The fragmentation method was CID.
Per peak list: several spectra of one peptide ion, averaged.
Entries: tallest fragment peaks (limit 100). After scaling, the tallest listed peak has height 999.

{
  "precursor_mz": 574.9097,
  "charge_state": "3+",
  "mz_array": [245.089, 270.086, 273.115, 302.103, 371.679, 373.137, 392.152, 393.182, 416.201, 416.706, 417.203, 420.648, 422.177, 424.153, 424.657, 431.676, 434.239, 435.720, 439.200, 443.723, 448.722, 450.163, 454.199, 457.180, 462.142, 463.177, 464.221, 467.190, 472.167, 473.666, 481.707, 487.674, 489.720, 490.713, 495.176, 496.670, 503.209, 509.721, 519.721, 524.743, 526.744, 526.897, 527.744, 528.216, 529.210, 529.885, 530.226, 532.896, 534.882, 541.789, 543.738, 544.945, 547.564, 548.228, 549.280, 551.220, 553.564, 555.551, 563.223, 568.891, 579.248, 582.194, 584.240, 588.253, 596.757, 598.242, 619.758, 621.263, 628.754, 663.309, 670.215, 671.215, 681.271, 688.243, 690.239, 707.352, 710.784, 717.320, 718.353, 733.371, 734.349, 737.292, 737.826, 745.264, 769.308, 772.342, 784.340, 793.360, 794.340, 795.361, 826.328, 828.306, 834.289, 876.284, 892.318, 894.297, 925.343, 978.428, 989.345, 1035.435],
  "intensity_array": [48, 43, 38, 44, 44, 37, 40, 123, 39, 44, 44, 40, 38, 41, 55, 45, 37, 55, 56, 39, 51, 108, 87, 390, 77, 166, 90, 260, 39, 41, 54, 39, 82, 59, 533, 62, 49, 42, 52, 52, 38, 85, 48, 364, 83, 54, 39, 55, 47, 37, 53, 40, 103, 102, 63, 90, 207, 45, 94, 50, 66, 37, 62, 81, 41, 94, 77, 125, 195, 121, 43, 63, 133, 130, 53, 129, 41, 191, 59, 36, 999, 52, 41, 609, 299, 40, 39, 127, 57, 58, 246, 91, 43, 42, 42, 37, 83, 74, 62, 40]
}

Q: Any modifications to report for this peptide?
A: Yes, the peptide has oxidation on M10, carbamidomethylation on C12 and oxidation on M15.

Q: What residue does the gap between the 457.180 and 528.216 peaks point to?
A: The match is alanine (A): gap 71.036, residue mass 71.037.

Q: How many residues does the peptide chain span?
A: 17 amino acid residues.

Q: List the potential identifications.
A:
  ANSGHPGLPM[+15.9949]GC[+57.0215]APM[+15.9949]GH (0.99)

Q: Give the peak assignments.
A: int PM[+15.9949] (245.089); b3 (273.115); y7++ (373.137); y4-CH4SO (393.182); b9++ (416.201); a5 (439.200); b5-NH3 (450.163); y4 (457.180); int PM[+15.9949]GC[+57.0215] (462.142); y9-CH4SO++ (463.177); y5-CH4SO (464.221); b5 (467.190); b10++ (489.720); y9++ (495.176); b11-NH3++ (509.721); y5 (528.216); y16+++ (551.220); precursor-CH4SO+++ (553.564); precursor-H2O+++ (568.891); y12-CH4SO++ (596.757); b12++ (598.242); b7 (621.263); y12++ (628.754); y7-CH4SO (681.271); y6 (688.243); b8-NH3 (717.320); b8 (734.349); y7 (745.264); y15++ (769.308); y16-CH4SO++ (794.340); y16++ (826.328); y8-CH4SO (828.306); y9-CH4SO (925.343); b10 (978.428); y9 (989.345)